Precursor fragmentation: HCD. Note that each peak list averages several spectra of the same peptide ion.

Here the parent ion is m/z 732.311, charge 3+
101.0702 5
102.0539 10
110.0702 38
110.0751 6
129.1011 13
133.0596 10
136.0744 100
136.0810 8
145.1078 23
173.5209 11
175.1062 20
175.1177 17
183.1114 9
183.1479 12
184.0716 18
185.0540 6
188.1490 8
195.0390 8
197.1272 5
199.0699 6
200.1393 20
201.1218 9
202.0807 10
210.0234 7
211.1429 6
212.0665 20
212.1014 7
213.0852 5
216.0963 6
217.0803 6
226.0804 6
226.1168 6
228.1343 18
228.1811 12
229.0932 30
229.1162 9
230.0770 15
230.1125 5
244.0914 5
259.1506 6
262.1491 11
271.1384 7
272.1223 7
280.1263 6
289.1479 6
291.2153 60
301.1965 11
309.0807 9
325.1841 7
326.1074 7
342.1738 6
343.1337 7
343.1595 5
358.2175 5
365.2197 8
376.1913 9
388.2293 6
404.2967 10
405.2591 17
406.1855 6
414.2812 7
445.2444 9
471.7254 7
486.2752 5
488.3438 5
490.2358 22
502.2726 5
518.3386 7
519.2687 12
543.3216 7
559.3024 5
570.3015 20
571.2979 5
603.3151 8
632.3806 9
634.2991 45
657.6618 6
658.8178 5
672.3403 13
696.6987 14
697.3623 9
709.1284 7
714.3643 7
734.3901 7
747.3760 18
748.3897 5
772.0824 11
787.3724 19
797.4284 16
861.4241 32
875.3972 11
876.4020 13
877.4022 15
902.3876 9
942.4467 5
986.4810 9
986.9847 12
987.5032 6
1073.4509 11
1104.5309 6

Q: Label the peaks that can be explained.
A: 175.1177 -> y(1) +R; 262.1491 -> y(2) +S; 376.1913 -> y(3) +N; 490.2358 -> y(4) +N; 603.3151 -> y(5) +L; 406.1855 -> b(2) +[iTRAQ4plex]-M[Oxidation]N; 519.2687 -> b(3) +L; 634.2991 -> b(4) +D; 747.3760 -> b(5) +L; 861.4241 -> b(6) +N; 672.3403 -> y(6)-98; 787.3724 -> y(7)-98; 902.3876 -> y(8)-98; 1073.4509 -> y(10)-98; 570.3015 -> b(4)-64; 797.4284 -> b(6)-64; 342.1738 -> internal LNN; 343.1595 -> internal NLD; 136.0744 -> imm. Y; 145.1078 -> tag ion; 571.2979 -> b(4)-64 iso1; 748.3897 -> b(5) iso1

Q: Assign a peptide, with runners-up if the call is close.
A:
  [iTRAQ4plex]-M[Oxidation]NLDLNYGNDDS[Phospho]LNNSR | secure

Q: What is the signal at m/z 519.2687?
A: The peak at m/z 519.2687 comes from b(3), that is, the first 3 residues (MNL), charge 1+.

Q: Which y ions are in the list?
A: y1, y2, y3, y4 and y5.

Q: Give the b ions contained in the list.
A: b2, b3, b4, b5 and b6.